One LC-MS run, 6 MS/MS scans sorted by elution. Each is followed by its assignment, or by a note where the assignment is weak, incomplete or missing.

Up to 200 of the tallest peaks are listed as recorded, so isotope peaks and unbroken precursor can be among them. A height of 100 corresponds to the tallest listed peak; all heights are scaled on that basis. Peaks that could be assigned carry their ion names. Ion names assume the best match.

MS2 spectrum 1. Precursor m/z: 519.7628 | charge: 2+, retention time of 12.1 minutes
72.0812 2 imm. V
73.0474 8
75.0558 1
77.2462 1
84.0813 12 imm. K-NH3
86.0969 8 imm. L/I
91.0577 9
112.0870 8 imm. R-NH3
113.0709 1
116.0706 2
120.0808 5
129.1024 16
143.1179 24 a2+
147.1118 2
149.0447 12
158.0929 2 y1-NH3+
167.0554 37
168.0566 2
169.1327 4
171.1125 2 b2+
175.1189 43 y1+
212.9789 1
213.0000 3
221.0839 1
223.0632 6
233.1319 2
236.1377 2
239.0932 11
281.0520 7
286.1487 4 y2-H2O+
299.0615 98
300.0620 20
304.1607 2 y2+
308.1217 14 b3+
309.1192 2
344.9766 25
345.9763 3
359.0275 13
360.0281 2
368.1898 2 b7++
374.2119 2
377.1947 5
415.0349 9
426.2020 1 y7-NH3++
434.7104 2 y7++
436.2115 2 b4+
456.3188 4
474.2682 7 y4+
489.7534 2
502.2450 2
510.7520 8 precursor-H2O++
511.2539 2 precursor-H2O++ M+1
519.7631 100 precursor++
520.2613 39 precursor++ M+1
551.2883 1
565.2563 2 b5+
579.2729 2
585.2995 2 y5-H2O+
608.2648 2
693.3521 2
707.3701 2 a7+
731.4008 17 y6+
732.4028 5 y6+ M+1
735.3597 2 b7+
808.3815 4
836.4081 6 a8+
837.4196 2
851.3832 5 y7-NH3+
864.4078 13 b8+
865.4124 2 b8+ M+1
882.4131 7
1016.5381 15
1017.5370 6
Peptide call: GIDKEAVER plus a sodium ion in place of a proton (+21.982 Da), site not determined (90%)

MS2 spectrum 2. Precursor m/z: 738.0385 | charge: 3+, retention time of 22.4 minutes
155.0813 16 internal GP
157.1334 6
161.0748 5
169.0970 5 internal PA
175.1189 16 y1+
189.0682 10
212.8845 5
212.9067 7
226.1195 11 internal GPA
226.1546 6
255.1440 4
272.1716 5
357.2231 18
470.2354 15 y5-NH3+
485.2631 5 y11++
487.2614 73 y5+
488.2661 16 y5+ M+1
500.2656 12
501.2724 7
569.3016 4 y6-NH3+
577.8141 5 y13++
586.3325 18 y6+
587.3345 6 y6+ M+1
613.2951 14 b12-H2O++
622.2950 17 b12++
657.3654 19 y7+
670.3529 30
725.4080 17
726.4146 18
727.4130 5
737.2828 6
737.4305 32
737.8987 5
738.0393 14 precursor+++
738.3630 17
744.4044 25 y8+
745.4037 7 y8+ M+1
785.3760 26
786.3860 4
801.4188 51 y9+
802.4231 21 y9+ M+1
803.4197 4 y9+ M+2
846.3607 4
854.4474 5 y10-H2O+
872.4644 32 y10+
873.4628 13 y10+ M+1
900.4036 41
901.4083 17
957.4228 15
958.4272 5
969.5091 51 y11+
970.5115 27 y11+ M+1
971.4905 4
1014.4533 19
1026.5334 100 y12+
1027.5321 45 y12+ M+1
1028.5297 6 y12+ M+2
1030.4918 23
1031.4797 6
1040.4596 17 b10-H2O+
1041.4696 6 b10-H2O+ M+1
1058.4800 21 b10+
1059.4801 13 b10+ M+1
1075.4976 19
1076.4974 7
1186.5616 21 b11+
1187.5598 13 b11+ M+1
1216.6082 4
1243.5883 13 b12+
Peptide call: IVRP(ox)SDDDGSKGPAGSAVPSAGR (35%); or other (65%)

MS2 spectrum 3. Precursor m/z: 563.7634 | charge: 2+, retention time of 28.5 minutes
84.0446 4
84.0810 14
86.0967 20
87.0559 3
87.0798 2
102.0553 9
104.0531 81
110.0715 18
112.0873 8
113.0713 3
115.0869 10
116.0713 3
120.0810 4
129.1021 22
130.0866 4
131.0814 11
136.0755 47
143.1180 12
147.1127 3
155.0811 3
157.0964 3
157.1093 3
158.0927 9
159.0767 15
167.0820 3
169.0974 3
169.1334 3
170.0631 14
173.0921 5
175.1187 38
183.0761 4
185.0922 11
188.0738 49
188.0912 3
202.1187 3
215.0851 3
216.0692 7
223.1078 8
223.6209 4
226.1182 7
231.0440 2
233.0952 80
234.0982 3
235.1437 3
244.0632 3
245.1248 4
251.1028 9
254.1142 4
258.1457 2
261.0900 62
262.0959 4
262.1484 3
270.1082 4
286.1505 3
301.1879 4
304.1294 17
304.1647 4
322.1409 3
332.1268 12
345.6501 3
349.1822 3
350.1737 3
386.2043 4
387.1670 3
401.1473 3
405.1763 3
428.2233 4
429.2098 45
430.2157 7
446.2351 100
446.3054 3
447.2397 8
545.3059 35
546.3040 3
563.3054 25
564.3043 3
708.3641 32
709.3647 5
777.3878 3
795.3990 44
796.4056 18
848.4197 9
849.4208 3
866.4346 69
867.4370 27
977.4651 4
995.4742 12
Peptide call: no confident match

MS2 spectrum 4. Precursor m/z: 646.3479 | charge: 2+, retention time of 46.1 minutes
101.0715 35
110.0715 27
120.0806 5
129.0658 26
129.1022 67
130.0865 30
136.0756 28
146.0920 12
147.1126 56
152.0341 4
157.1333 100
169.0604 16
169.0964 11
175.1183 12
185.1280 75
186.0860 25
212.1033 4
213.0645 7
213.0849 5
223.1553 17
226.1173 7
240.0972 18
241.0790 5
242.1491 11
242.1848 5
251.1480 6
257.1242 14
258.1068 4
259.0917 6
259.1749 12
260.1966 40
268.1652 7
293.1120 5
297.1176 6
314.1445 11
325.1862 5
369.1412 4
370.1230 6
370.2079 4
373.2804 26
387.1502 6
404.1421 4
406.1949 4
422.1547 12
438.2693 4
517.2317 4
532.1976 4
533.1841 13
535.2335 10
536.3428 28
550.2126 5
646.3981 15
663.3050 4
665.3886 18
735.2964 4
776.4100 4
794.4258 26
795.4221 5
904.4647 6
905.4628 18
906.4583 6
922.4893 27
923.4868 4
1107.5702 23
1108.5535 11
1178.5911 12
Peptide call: no reliable match

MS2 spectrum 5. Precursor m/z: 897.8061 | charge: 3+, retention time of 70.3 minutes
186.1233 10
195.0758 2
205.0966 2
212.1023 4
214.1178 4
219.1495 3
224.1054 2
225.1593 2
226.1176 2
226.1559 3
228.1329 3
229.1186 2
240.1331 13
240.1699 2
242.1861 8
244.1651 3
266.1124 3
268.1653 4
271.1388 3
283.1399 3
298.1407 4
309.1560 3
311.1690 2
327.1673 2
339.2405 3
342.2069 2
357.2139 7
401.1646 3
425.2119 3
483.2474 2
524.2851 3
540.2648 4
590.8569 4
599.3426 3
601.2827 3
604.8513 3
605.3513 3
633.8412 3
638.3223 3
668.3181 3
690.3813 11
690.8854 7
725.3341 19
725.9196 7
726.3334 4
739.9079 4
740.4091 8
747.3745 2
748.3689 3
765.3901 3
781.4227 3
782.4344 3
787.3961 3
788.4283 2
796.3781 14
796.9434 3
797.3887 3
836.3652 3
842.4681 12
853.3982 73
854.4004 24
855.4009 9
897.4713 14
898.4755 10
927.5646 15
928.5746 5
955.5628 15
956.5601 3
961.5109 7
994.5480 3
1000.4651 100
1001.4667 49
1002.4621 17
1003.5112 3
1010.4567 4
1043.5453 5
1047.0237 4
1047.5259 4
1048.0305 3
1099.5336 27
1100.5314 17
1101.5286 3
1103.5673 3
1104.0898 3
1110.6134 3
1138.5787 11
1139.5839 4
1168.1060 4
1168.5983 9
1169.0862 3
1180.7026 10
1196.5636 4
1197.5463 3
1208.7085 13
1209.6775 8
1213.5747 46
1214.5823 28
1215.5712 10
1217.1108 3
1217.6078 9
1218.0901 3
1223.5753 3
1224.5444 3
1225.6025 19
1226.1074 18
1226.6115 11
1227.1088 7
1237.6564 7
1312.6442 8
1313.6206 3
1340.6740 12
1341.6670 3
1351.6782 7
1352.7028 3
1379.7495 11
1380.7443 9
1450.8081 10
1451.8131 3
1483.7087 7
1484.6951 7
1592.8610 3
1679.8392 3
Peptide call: unknown

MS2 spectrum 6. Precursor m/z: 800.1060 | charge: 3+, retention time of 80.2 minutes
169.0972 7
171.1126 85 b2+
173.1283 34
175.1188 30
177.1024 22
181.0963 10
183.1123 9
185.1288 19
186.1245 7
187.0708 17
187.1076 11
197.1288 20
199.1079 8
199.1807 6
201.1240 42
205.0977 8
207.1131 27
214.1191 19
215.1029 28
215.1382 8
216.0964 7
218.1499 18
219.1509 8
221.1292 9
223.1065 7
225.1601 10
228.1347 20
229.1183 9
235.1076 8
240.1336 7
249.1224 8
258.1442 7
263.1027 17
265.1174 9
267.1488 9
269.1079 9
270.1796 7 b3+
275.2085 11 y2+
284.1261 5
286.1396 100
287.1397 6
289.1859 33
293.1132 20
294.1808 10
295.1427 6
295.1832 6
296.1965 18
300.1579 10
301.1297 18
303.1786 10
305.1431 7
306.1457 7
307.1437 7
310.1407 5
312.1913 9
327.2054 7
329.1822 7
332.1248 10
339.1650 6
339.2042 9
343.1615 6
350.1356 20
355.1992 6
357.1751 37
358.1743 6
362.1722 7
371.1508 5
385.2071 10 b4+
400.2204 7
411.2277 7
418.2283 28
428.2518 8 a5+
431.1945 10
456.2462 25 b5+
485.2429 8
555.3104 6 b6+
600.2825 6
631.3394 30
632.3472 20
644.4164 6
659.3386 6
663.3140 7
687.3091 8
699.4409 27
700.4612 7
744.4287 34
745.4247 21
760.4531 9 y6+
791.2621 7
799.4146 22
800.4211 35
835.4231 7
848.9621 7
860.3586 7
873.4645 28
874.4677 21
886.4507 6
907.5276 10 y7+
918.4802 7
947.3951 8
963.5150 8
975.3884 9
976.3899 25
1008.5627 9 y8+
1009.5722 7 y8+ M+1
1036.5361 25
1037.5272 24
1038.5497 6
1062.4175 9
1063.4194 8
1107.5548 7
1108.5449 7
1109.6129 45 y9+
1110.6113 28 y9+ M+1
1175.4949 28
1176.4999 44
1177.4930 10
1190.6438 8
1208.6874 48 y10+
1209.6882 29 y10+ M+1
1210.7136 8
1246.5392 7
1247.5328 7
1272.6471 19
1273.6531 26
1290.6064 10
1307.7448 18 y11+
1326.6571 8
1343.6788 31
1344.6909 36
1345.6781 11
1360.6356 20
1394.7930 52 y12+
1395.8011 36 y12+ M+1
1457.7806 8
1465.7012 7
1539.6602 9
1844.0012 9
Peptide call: VAVDAVFDSVSVVTTFKDELKK with an M+1 precursor (98%)

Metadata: Species: Hyphomicrobium sp. MC8b. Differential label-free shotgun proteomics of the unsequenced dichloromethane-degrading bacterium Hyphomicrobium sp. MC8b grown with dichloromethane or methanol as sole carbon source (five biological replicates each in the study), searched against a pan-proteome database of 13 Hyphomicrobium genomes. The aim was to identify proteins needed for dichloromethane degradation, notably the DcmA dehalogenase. Experimental condition: strain: MC8b; material: cells; medium: mineral minimal medium; time: exponential phase; genome: PRJEB40967. Digestion was done with trypsin. Spectra were acquired on Q Exactive HF.